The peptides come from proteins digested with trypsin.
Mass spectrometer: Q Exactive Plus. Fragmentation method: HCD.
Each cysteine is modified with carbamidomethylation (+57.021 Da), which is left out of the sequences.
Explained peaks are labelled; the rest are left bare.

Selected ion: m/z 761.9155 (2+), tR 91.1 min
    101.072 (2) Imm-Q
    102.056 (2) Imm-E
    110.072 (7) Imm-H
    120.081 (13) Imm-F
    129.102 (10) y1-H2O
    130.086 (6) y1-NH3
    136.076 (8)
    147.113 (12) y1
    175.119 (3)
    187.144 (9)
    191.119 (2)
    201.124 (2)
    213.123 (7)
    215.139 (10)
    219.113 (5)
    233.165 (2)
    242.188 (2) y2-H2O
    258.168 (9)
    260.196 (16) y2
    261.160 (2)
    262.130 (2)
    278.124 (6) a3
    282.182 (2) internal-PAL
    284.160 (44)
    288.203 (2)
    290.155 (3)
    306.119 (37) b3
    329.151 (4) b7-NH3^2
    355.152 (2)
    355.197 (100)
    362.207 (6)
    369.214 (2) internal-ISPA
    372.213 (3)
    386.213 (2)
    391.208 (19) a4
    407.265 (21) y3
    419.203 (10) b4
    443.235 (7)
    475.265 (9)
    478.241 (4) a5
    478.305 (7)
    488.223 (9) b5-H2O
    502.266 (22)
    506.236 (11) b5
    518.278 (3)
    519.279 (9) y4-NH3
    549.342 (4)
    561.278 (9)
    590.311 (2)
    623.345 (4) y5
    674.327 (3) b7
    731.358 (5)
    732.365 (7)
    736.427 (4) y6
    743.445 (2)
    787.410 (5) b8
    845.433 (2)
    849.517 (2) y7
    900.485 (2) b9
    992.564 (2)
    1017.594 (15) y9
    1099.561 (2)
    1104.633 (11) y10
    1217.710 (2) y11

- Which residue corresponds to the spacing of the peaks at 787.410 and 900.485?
  Gap of 113.075 observed, consistent with residue mass 113.084 for leucine or isoleucine (L/I).

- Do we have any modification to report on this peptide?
  Yes. Mods: cyclisation to pyroglutamate on the N-terminus.

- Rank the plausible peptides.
  [Gln->pyro-Glu]-QGHISPALLSEFLK
ID confidence: 0.99

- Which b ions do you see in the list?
  b3, b4, b5, b7, b8 and b9.

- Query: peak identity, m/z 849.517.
  Peak m/z 849.517 -> y7: the last 7 residues (LLSEFLK), charge 1+.

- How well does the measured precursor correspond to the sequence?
  Theoretical m/z = 761.9168, thus error = -1.8 ppm.

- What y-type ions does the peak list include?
  y1, y2, y3, y5, y6, y7, y9, y10 and y11.